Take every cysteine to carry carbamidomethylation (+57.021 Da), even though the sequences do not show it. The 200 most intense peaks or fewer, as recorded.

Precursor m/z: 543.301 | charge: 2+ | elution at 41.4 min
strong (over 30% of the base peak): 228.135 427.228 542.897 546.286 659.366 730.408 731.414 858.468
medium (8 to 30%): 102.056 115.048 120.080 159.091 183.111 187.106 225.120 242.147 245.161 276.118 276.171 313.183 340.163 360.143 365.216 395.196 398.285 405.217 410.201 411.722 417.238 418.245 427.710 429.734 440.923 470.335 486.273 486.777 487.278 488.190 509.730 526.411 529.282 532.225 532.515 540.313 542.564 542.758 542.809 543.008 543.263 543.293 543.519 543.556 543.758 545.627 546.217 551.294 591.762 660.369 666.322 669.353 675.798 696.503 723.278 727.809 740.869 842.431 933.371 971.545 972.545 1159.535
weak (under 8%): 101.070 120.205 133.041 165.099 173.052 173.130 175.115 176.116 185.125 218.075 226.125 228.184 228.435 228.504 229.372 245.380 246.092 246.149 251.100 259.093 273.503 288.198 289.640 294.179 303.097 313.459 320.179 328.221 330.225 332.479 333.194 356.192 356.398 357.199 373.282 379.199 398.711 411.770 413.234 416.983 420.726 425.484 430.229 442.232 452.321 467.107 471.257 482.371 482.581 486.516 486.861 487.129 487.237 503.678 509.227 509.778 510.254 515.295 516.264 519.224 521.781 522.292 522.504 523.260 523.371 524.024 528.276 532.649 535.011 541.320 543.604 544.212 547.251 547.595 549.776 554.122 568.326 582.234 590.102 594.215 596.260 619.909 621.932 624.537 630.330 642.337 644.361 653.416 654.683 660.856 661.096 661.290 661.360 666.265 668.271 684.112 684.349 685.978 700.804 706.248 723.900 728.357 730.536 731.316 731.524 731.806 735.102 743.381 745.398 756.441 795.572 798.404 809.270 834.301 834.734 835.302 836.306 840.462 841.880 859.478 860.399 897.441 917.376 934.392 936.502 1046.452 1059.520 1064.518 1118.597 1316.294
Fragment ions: 175.12 -> y1; 288.20 -> y2; 417.24 -> y3; 546.29 -> y4; 659.37 -> y5; 730.41 -> y6; 858.47 -> y7; 429.73 -> y7 2+; 971.55 -> y8; 486.27 -> y8 2+; 115.05 -> b1; 228.14 -> b2; 356.19 -> b3; 427.23 -> b4; 540.31 -> b5; 669.35 -> b6; 798.40 -> b7; 528.28 -> y4-H2O; 642.34 -> y5-NH3; 357.20 -> y6-NH3 2+; 840.46 -> y7-H2O; 420.73 -> y7-H2O 2+; 410.20 -> b4-NH3; 522.29 -> b5-H2O; 313.18 -> internal LQA; 101.07 -> immonium Q; 102.06 -> immonium E; 486.78 -> y8 2+ iso1; 541.32 -> b5 iso1; 660.37 -> y5 iso1; 731.41 -> y6 iso1; 859.48 -> y7 iso1; 972.55 -> y8 iso1
Proposed peptide: (+43.01)-ALQALEELR (strong)
Calculated mass: 1084.5877 Da | Matched intensity: 34% | Backbone bonds with an ion: 8 of 8 | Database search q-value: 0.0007 | Organism: Homo sapiens | Precursor neutral mass: 1084.587 Da | Stretches of unproven order: none

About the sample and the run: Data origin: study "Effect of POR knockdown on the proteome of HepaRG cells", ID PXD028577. Sample from Homo sapiens. Recorded for this sample: strain: HepaRG; material: differentiated HepaRG cells. Peptides were produced with trypsin as the protease. The spectra were recorded on 6550 iFunnel Q-TOF LC/MS.